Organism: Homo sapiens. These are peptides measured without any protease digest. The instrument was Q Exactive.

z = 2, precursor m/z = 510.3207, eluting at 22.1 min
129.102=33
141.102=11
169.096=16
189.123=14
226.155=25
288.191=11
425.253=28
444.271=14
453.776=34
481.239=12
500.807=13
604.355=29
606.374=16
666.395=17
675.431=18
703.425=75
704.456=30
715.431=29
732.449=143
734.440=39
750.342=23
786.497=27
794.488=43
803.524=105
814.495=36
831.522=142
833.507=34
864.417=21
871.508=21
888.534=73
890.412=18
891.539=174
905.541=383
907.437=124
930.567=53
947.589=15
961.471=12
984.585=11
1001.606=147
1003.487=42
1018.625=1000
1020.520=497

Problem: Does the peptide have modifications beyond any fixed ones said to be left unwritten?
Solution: None to report.

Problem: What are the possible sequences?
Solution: KPKIQHVGL
P(correct): 0.99

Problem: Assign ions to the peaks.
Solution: y2 (189.123), y3 (288.191), y4 (425.253), y6 (666.395), y7 (794.488), y8 (891.539), b2 (226.155), b6 (732.449), b7 (831.522), b8 (888.534), b6-NH3 (715.431), b7-NH3 (814.495), b8-NH3 (871.508), a6 (704.456), a7 (803.524), int. PKIQH (604.355), int. PKIQHV (703.425)

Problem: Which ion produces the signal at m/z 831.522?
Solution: The peak at m/z 831.522 is assigned to b7, which represents the first 7 residues (KPKIQHV), charge 1+.